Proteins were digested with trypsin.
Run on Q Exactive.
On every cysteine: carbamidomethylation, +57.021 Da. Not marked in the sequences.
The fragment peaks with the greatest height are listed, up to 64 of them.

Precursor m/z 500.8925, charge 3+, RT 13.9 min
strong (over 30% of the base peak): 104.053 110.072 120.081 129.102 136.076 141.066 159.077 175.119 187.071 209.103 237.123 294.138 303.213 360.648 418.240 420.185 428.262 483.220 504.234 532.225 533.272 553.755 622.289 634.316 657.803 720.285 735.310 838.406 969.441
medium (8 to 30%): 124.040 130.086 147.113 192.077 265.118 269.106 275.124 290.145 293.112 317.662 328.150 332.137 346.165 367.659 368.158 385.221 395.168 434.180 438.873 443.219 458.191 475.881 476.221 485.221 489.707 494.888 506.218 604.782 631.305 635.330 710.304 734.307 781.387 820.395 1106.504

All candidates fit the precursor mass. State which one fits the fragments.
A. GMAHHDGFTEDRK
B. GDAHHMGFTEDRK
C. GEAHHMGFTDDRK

GEAHHMGFTDDRK, choice C. How many b and y ions match? 3 for A, 3 for B and 21 for C.

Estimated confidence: 0.99
Labelled peaks:
immonium M 104.053
immonium H 110.072
immonium F 120.081
y1-H2O 129.102
y1-NH3 130.086
y1 147.113
a2 159.077
b2 187.071
int AH 209.103
int HM 269.106
int HH 275.124
y2 303.213
y5^2+ 317.662
b6^2+ 332.137
b7^2+ 360.648
b4 395.168
y3 418.240
b8^2+ 434.180
y11^3+ 438.873
y8-H2O^2+ 476.221
y8^2+ 485.221
precursor-H2O^3+ 494.888
a5 504.234
b5 532.225
y4 533.272
y9^2+ 553.755
y10^2+ 622.289
y5 634.316
y11^2+ 657.803
b7 720.285
y6 781.387
y7-H2O 820.395
y7 838.406
y8 969.441
y9 1106.504